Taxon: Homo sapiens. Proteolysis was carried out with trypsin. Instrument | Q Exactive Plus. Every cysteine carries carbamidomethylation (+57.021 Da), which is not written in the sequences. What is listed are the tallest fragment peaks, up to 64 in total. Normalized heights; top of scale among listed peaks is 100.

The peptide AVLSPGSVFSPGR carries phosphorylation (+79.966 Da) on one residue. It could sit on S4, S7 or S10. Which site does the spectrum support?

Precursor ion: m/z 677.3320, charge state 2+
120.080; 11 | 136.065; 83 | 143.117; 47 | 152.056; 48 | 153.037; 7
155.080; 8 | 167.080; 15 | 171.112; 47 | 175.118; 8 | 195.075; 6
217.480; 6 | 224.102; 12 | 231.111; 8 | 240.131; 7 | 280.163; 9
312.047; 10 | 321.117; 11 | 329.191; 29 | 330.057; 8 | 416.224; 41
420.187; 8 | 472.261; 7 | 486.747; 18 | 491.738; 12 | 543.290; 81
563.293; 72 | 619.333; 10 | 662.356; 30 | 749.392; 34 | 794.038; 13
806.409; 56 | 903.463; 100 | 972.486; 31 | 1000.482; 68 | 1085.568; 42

The position is S4, as in AVLS(ph)PGSVFSPGR. Ion(s) y7 at 749.392, y8 at 806.409 and y9 at 903.463: match for S4, no match for S7. The signal assigned to y5 at 563.293, y8 at 806.409 and y9 at 903.463 is compatible with S4 and not with S10.

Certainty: 0.99
Peak annotations: 120.08 -> immonium F; 143.12 -> a2; 155.08 -> internal-PG; 171.11 -> b2; 175.12 -> y1; 329.19 -> y3; 416.22 -> y4; 486.75 -> y10-H3PO4++; 543.29 -> y11-H3PO4++; 563.29 -> y5; 662.36 -> y6; 749.39 -> y7; 806.41 -> y8; 903.46 -> y9; 972.49 -> y10-H3PO4; 1085.57 -> y11-H3PO4